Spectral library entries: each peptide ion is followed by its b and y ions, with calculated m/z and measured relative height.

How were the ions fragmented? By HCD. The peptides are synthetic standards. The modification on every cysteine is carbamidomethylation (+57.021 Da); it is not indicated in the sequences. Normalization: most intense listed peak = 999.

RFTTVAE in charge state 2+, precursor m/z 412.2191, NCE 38
148.060 999 y1
219.098 380 y2
303.174 20 b5++
304.177 50 b2
405.224 50 b3
506.272 589 b4
605.341 440 b5
676.378 120 b6

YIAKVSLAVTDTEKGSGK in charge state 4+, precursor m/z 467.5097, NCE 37
147.113 519 y1
204.134 230 y2
277.155 270 b2
291.166 90 y3
348.192 559 b3
353.690 160 y7++
411.204 270 y8++
461.727 539 y9++
476.287 480 b4
511.262 160 y10++
546.780 220 y11++
605.325 260 y6
646.838 100 y13++
662.387 200 b6
706.373 589 y7
821.400 589 y8
846.508 70 b8
922.448 999 y9
1021.516 200 y10
1092.553 240 y11

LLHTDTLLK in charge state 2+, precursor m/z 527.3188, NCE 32
147.113 260 y1
227.175 50 b2
260.197 130 y2
364.234 170 b3
373.281 20 y3
414.235 999 y7++
465.282 20 b4
470.777 190 y8++
474.329 100 y4
580.309 40 b5
589.356 70 y5
681.357 220 b6
690.403 360 y6
794.441 120 b7
827.462 340 y7
907.525 20 b8
940.546 30 y8

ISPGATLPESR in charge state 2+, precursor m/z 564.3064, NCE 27
201.123 30 b2
262.151 20 y2
464.248 999 y9++
488.246 80 y4
507.764 70 y10++
601.330 20 y5
702.378 30 y6
773.415 10 y7
830.437 20 y8
927.489 30 y9